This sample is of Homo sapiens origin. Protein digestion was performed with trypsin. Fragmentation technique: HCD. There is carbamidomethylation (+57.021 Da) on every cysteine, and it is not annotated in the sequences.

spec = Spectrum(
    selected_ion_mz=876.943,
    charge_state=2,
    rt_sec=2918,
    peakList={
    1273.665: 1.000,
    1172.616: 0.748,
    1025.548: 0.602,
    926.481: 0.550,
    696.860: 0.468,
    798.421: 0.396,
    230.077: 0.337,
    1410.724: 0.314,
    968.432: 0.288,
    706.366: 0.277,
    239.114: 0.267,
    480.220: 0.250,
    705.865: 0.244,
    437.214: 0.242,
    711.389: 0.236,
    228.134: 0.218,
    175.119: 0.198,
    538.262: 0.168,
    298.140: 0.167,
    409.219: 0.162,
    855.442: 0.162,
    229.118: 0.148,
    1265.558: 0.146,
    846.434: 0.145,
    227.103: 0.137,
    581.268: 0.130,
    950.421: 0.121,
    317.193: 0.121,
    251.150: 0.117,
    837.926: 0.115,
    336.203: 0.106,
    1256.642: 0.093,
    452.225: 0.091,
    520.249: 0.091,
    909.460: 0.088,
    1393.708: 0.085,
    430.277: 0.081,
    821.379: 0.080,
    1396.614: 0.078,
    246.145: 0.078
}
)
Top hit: [Carbamyl]-N[Deamidated]AIHTFVQSGSHLAAR
ID confidence: high
Molecular formula: C75H117N25O24
Share of listed intensity explained: 76%
Bond coverage: 11 of 15
Source protein: Catalase (CAT, P04040)
Residues: 507-522
Residues the ladder does not order: N1-A2, G10-H12
Identified fragments: 175.119 is y1 +R, 317.193 is y3 +AA, 430.277 is y4 +L, 711.389 is y7 +GSH, 798.421 is y8 +S, 926.481 is y9 +Q, 1025.548 is y10 +V, 1172.616 is y11 +F, 1273.665 is y12 +T, 1410.724 is y13 +H, 705.865 is y13++, 230.077 is b2 +[Carbamyl]-N[Deamidated]A, 480.220 is b4 +IH, 581.268 is b5 +T, 909.460 is y9-NH3, 1256.642 is y12-NH3, 1393.708 is y13-NH3, 696.860 is y13-H2O++, 452.225 is a4, 228.134 is internal VQ, 239.114 is internal HT, 251.150 is internal IH, 409.219 is internal SHLA, 706.366 is y13++ isotope